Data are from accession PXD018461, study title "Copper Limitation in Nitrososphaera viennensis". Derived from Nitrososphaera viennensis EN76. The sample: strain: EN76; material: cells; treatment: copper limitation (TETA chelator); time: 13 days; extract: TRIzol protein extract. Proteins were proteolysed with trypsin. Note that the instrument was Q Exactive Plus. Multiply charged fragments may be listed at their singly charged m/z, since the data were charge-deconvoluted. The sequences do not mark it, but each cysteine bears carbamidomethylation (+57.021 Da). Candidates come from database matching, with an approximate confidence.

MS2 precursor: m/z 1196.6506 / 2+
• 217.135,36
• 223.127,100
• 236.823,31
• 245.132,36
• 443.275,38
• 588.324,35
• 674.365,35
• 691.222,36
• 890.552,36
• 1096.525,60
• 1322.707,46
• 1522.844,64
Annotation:
m/z 1096.525: y9
m/z 1322.707: y11 +LL
m/z 1522.844: y13 +SI
m/z 245.132: b2 +ML
m/z 443.275: b4 +VV
m/z 217.135: a2
Assignment: MLVVIENASILLGENLEHIER [90%]
Mods: none | Elemental formula: C105H178N28O33S | Monoisotopic mass: 2391.2832 Da | Bonds covered: 5 of 20 | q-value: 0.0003 | Protein: Putative amidohydrolase (NVIE_021900, A0A060HSM3) | Residues: 1-21 | Protein's organism: Nitrososphaera viennensis | Measured neutral mass: 2391.287 Da | Residues whose order the peaks leave open: M1-L2, I5-A8, S9-I10, G13-R21